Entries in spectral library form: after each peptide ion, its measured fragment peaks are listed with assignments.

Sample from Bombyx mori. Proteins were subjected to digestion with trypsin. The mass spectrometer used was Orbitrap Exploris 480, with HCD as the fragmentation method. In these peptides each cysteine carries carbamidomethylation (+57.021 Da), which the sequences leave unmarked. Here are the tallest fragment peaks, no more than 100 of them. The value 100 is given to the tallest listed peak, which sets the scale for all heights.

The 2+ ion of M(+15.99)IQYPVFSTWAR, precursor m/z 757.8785
- 152.107 | 1
- 159.092 | 3 [W immonium]
- 169.134 | 27
- 171.113 | 1
- 175.119 | 10 [y1]
- 177.103 | 2
- 179.118 | 2
- 185.166 | 1
- 197.129 | 7 [b2-CH4SO]
- 199.181 | 2
- 204.136 | 2
- 214.155 | 1 [IQ-CO internal]
- 217.137 | 5
- 218.152 | 1
- 224.140 | 1
- 227.104 | 2
- 227.177 | 1
- 233.132 | 53 [a2]
- 241.155 | 2
- 242.151 | 3 [IQ internal]
- 245.132 | 3
- 246.124 | 4
- 246.157 | 2 [y2]
- 247.108 | 5
- 252.135 | 3
- 261.127 | 18 [b2]
- 264.135 | 8 [QY-CO internal]
- 270.147 | 1
- 274.119 | 2
- 277.119 | 2
- 278.154 | 4
- 280.130 | 3
- 292.130 | 3 [QY internal]
- 297.157 | 3
- 298.178 | 2
- 307.177 | 2
- 308.161 | 2
- 325.188 | 15 [b3-CH4SO]
- 340.189 | 1
- 344.200 | 2 [PVF internal]
- 371.176 | 4 [b3-H2O]
- 372.158 | 3 [b3-NH3]
- 373.198 | 1
- 389.186 | 44 [b3]
- 405.169 | 1
- 415.201 | 3
- 416.216 | 7
- 431.233 | 1 [PVFS internal]
- 432.237 | 2 [y3]
- 433.209 | 6
- 471.227 | 2
- 479.267 | 2
- 482.258 | 2 [y8^2]
- 488.253 | 4 [b4-CH4SO]
- 489.264 | 1
- 514.270 | 2
- 524.257 | 2 [a4]
- 532.281 | 1 [PVFST internal]
- 533.285 | 3 [y4]
- 543.771 | 1
- 552.251 | 4 [b4]
- 592.355 | 1
- 598.260 | 1
- 620.317 | 7 [y5]
- 632.809 | 1
- 705.437 | 1
- 718.352 | 1
- 723.377 | 1
- 749.381 | 1 [y6-H2O]
- 750.367 | 1
- 755.395 | 6
- 767.386 | 11 [y6]
- 833.496 | 2
- 860.449 | 1
- 866.454 | 6 [y7]
- 868.483 | 2
- 893.450 | 2
- 898.521 | 1
- 919.479 | 1
- 945.503 | 3 [y8-H2O]
- 946.491 | 5
- 956.447 | 2
- 963.315 | 2
- 963.508 | 100 [y8]
- 979.503 | 6
- 1038.436 | 1
- 1086.539 | 2
- 1108.556 | 2 [y9-H2O]
- 1109.554 | 2 [y9-NH3]
- 1126.572 | 35 [y9]
- 1142.565 | 2
- 1184.552 | 2
- 1230.602 | 1
- 1236.618 | 3 [y10-H2O]
- 1237.606 | 8 [y10-NH3]
- 1254.631 | 25 [y10]
- 1270.613 | 1
- 1367.709 | 2 [y11]
- 1377.709 | 3
- 1378.695 | 3
Match confidence: secure

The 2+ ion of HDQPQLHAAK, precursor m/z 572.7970
- 129.067 | 3
- 129.102 | 57 [y1-H2O]
- 130.087 | 16 [y1-NH3]
- 136.076 | 3
- 138.067 | 8
- 143.082 | 3 [AA internal]
- 143.118 | 5
- 147.113 | 35 [y1]
- 158.093 | 5
- 161.093 | 5
- 171.113 | 5
- 175.120 | 11
- 181.110 | 19
- 186.088 | 6
- 189.087 | 3
- 198.124 | 4 [QP-CO internal]
- 200.140 | 6 [y2-H2O]
- 209.106 | 11
- 217.082 | 3
- 218.150 | 27 [y2]
- 226.119 | 16 [QP internal]
- 235.082 | 9 [b2-H2O]
- 244.130 | 4
- 246.157 | 3
- 253.094 | 100 [b2]
- 257.123 | 4
- 260.197 | 6
- 272.174 | 3
- 280.140 | 4 [HAA internal]
- 289.188 | 32 [y3]
- 297.119 | 3
- 303.636 | 5 [b5^2]
- 337.152 | 5
- 339.204 | 6 [PQL internal]
- 346.116 | 6
- 347.194 | 4
- 363.142 | 48 [b3-H2O]
- 364.130 | 9 [b3-NH3]
- 381.152 | 30 [b3]
- 406.200 | 4
- 414.710 | 27
- 420.196 | 3 [b7-NH3^2]
- 426.250 | 28 [y4]
- 428.707 | 80 [b7^2]
- 448.265 | 4
- 450.225 | 10
- 455.716 | 4 [b8-NH3^2]
- 464.227 | 50 [b8^2]
- 472.251 | 6
- 476.258 | 8
- 478.239 | 3
- 485.748 | 3
- 495.234 | 3
- 499.744 | 19 [b9^2]
- 508.750 | 6
- 509.260 | 4
- 519.306 | 3
- 529.283 | 3
- 537.265 | 3
- 539.332 | 11 [y5]
- 547.300 | 12 [PQLHA internal]
- 554.272 | 3
- 555.286 | 8
- 559.296 | 3
- 563.792 | 11 [p-H2O^2]
- 564.285 | 9 [p-NH3^2]
- 587.294 | 8
- 600.340 | 3
- 606.266 | 15 [b5]
- 618.340 | 9 [PQLHAA internal]
- 620.330 | 6
- 636.342 | 4
- 658.343 | 8
- 667.393 | 5 [y6]
- 675.361 | 3
- 691.354 | 14 [a6]
- 701.339 | 5 [b6-H2O]
- 702.324 | 5 [b6-NH3]
- 719.350 | 52 [b6]
- 722.361 | 7
- 729.370 | 6
- 737.369 | 3
- 746.424 | 6
- 764.443 | 60 [y7]
- 790.415 | 12
- 791.391 | 3
- 828.407 | 9 [a7]
- 856.406 | 13 [b7]
- 857.429 | 4
- 861.455 | 10
- 874.487 | 16
- 875.478 | 39 [y8-NH3]
- 892.501 | 13 [y8]
- 899.444 | 3 [a8]
- 927.447 | 9 [b8]
- 975.515 | 6
- 989.509 | 4 [y9-H2O]
- 1007.528 | 40 [y9]
- 1017.524 | 3
- 1046.541 | 5
Match confidence: secure

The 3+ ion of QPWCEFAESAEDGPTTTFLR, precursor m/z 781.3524
- 169.098 | 8
- 171.077 | 8
- 171.113 | 17 [PT-CO internal]
- 173.092 | 11 [AE-CO internal]
- 175.120 | 55 [y1]
- 181.061 | 13
- 181.098 | 8 [PT-H2O internal]
- 181.170 | 8
- 185.166 | 10
- 199.072 | 25
- 199.108 | 9 [PT internal]
- 200.140 | 13
- 201.088 | 31 [AE internal]
- 201.124 | 11
- 207.114 | 10
- 209.165 | 33
- 218.151 | 8
- 219.115 | 9 [FA internal]
- 226.082 | 9
- 227.065 | 9
- 228.136 | 12
- 237.160 | 60
- 240.136 | 8
- 243.109 | 27
- 249.161 | 10
- 258.146 | 9
- 261.159 | 8 [FL internal]
- 270.110 | 24 [DGP internal]
- 288.121 | 12 [AES internal]
- 288.204 | 14 [y2]
- 290.080 | 9 [CE internal]
- 300.119 | 9
- 316.114 | 8 [AED internal]
- 343.164 | 7
- 381.215 | 10
- 382.217 | 10
- 395.172 | 16 [b3-NH3]
- 400.225 | 17
- 406.170 | 13
- 409.222 | 14
- 412.198 | 8 [b3]
- 418.239 | 26 [y7^2]
- 435.274 | 15 [y3]
- 437.151 | 8 [CEF internal]
- 460.190 | 8
- 464.190 | 7
- 476.160 | 10 [WCE internal]
- 519.257 | 12
- 524.248 | 11
- 536.324 | 31 [y4]
- 555.207 | 7 [b4-NH3]
- 559.227 | 7
- 564.295 | 9
- 569.295 | 14
- 593.234 | 16
- 637.368 | 38 [y5]
- 667.861 | 14
- 683.260 | 8 [b5-H2O]
- 684.242 | 24 [b5-NH3]
- 701.273 | 13 [b5]
- 710.354 | 8
- 717.389 | 7
- 729.382 | 11
- 738.420 | 27 [y6]
- 785.500 | 16
- 824.396 | 11
- 830.322 | 15 [b6-H2O]
- 831.314 | 21 [b6-NH3]
- 832.327 | 7
- 835.471 | 84 [y7]
- 848.333 | 24 [b6]
- 874.504 | 8
- 875.462 | 11 [y8-NH3]
- 876.453 | 19
- 892.494 | 100 [y8]
- 898.568 | 8
- 901.366 | 20 [b7-H2O]
- 902.349 | 17 [b7-NH3]
- 904.442 | 9
- 919.377 | 26 [b7]
- 980.483 | 7
- 989.528 | 28
- 990.528 | 34
- 998.498 | 10
- 1007.520 | 78 [y9]
- 1013.612 | 15
- 1030.413 | 16 [b8-H2O]
- 1048.420 | 18 [b8]
- 1076.578 | 7
- 1089.625 | 13
- 1090.609 | 12
- 1099.427 | 11
- 1117.441 | 20 [b9-H2O]
- 1118.551 | 23 [y10-H2O]
- 1136.566 | 44 [y10]
- 1148.526 | 9
- 1176.679 | 11
- 1207.605 | 12 [y11]
- 1277.654 | 7
- 1294.645 | 8 [y12]
Match confidence: secure